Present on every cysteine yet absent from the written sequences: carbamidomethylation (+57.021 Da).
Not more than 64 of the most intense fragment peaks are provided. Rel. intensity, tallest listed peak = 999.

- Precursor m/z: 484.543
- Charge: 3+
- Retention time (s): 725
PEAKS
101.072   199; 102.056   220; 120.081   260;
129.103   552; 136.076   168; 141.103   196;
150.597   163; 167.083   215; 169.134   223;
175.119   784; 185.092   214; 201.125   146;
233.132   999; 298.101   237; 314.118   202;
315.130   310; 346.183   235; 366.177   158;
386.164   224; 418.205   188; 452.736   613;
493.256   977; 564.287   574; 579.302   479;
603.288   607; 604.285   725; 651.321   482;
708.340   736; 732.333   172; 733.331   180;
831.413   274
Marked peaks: y1 +R (175.119), y3 +NG (346.183), y4 +F (493.256), y5 +A (564.287), y6 +S (651.321), b3 +VEH (366.177), a2 (201.125), imm. Q (101.072), imm. E (102.056), imm. F (120.081)
Peptide matches: {"VEHCM[+15.9949]QSAFNGR": "99%"}
Modified residues: oxidation on M5; Chemical formula: C58H90N20O20S2; Theoretical neutral mass: 1450.6082 Da; Intensity explained: 34%; Bonds covered: 6 of 11; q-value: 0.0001; Protein match: fructose-bisphosphate aldolase (Pden_1920, A1B3C0); Residues: 238-249; Neutral mass: 1450.607 Da; Residues whose order the peaks leave open: V1-H3, C4-Q6, N10-G11

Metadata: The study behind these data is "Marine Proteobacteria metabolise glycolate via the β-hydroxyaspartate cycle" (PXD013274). In terms of species, the sample is from Paracoccus denitrificans PD1222. Conditions of this sample: strain: PD1222; material: cells; time: mid-exponential phase; extract: SDS lysate, tryptic peptides (SP3). Digestion enzyme: trypsin. Run on Q Exactive.